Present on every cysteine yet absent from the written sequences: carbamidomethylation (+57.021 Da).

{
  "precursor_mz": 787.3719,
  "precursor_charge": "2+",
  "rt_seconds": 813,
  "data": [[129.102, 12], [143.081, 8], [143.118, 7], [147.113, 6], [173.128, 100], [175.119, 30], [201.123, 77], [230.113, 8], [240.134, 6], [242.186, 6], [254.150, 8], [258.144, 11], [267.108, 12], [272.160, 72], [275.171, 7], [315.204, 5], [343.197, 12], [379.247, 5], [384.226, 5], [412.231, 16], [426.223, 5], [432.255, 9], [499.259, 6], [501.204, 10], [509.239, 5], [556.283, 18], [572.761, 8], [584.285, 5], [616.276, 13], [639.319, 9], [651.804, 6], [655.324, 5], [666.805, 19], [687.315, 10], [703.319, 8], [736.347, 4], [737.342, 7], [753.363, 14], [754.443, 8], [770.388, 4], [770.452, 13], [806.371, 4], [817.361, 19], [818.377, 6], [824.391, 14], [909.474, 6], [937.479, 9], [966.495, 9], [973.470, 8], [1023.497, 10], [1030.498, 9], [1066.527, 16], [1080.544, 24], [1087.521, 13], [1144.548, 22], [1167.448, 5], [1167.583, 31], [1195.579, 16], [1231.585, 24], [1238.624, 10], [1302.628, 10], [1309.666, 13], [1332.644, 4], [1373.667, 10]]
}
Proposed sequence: TVAASGGGGVNM(ox)GSHQK (confidence 0.99)
Modifications: oxidation on M12
Calculated monoisotopic mass: 1572.7315 Da
Precursor mass error: -1.4 ppm
Matched intensity: 51%
Taxon: Homo sapiens
Measured neutral mass: 1572.729 Da
Assigned peaks: 129.102: y1-H2O | 143.081: int(AA) | 147.113: y1 | 173.128: a2 | 201.123: b2 | 230.113: int(AAS) | 254.150: b3-H2O | 258.144: y2-NH3 | 272.160: b3 | 275.171: y2 | 315.204: a4 | 343.197: b4 | 412.231: y3 | 499.259: y4 | 556.283: y5 | 572.761: y12(2+) | 616.276: y13(2+) | 639.319: y6-CH4SO | 687.315: y15(2+) | 703.319: y6 | 753.363: y7-CH4SO | 817.361: y7 | 1023.497: y11-CH4SO

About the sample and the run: Biological source: Homo sapiens. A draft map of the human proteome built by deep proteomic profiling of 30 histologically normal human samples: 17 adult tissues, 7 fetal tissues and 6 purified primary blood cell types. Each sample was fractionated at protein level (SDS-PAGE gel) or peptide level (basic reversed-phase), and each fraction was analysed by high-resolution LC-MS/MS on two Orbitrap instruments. Recorded for this sample: clinical group: histologically normal; time: fetal; material: gut; extract: basic reversed-phase peptide fractionation; method: basic reversed-phase fractionation, LTQ Orbitrap Elite; fraction: 19. Precursors were fragmented using HCD.